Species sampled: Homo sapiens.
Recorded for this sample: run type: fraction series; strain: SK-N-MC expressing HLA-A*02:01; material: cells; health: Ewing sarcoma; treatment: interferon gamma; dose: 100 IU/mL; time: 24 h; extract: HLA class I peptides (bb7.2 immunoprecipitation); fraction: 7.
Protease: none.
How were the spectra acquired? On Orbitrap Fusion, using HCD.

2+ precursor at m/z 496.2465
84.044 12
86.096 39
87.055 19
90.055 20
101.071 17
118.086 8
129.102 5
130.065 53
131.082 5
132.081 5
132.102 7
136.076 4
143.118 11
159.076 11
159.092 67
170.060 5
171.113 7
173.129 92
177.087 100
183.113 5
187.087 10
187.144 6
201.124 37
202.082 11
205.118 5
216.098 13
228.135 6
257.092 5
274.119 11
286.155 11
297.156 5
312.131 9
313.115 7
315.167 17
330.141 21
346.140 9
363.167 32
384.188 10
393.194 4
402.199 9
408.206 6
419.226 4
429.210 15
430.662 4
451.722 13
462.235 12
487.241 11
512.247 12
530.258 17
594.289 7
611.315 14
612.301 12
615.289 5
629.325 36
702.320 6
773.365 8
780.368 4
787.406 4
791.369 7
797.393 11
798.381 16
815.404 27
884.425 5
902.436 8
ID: SLNSQVWSA (confidence 0.99)
Calculated mass: 990.4771 Da | Precursor error: +1.4 ppm | Matched intensity: 79% | Backbone bonds with an ion: 7 of 8 | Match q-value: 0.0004 | Organism: Homo sapiens | Residues the ladder does not order: S1-L2
Peak assignments:
- y_1 +A, 90.055
- y_2 +S, 177.087
- y_3 +W, 363.167
- y_4 +V, 462.235
- y_7 +NSQ, 791.369
- b_2 +SL, 201.124
- b_3 +N, 315.167
- b_4 +S, 402.199
- b_5 +Q, 530.258
- b_6 +V, 629.325
- b_7 +W, 815.404
- b_8 +S, 902.436
- y_2-H2O, 159.076
- y_7-H2O, 773.365
- b_2-H2O, 183.113
- b_3-H2O, 297.156
- b_4-H2O, 384.188
- b_5-H2O, 512.247
- b_6-H2O, 611.315
- b_6-NH3, 612.301
- b_7-H2O, 797.393
- b_7-NH3, 798.381
- b_8-H2O, 884.425
- a_2, 173.129
- a_7, 787.406
- parent-H2O^2+, 487.241
- NS internal, 202.082
- SQ internal, 216.098
- LN internal, 228.135
- WS internal, 274.119
- VW internal, 286.155
- NSQ-H2O internal, 312.131
- NSQ internal, 330.141
- NSQV internal, 429.210
- immonium Q-NH3, 84.044
- immonium L/I, 86.096
- immonium N, 87.055
- immonium Q, 101.071
- immonium W, 159.092